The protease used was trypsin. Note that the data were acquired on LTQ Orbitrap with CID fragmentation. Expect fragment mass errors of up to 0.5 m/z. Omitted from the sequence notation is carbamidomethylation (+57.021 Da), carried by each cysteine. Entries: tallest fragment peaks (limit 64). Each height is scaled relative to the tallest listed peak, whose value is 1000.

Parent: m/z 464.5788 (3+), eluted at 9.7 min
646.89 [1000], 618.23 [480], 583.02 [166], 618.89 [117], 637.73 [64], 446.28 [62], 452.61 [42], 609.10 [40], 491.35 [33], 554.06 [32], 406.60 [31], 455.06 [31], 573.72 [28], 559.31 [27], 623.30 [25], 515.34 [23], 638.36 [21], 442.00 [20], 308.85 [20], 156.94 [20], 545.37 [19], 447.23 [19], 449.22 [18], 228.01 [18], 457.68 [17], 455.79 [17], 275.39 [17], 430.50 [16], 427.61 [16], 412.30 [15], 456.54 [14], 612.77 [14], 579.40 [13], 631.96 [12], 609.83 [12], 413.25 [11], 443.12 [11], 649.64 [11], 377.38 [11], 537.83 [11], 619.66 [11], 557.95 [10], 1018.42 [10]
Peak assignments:
446.28 → y7^2
583.02 → y10^2
618.23 → y11^2
646.89 → y12^2
559.31 → b11^2
623.30 → b12^2
515.34 → y4-NH3
573.72 → y10-H2O^2
637.73 → y12-H2O^2
Putative peptide: VGAGSEVEMKEKK (99%)
PTMs: none
Mass error: +1.4 ppm
Backbone bonds with an ion: 6 of 12
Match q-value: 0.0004
Stretches of unproven order: G4-E6, V7-E11